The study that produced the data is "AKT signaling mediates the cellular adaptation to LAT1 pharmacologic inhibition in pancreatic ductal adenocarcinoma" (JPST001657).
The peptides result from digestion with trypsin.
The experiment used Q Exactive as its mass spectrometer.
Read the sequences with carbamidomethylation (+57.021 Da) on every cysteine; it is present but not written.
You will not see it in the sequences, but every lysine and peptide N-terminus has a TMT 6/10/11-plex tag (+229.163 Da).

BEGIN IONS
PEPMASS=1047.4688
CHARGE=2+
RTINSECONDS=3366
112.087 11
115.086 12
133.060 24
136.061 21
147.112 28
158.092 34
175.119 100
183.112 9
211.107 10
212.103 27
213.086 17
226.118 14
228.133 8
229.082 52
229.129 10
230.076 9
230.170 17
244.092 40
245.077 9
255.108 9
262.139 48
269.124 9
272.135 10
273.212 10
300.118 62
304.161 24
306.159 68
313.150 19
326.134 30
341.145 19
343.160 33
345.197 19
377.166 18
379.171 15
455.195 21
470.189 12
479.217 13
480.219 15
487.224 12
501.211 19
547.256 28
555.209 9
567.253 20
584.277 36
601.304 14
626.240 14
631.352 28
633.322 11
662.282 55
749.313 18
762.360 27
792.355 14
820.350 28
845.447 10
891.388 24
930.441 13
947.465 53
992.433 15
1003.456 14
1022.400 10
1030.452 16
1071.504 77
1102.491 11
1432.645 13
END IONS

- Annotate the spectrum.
  112.087 (immonium R-NH3), 158.092 (y1-NH3), 175.119 (y1), 230.170 (whole tag), 304.161 (y2), 341.145 (internal PQD), 345.197 (b1), 470.189 (internal PQDE), 547.256 (b3), 633.322 (y5), 662.282 (b4), 749.313 (b5), 762.360 (y6), 792.355 (a6), 820.350 (b6), 891.388 (b7), 992.433 (b8), 1102.491 (y9), 1432.645 (y13)

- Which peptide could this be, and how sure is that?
  1. DSDDSAATPQDETVEER (prob. 99%)

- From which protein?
  Triple functional domain protein (TRIO, O75962), residues 1817 to 1833.

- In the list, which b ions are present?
  b1, b3, b4, b5, b6, b7 and b8.

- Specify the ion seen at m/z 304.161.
  Peak m/z 304.161 -> y2: the last 2 residues (ER), charge 1+.

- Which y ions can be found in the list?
  y1, y2, y5, y6, y9 and y13.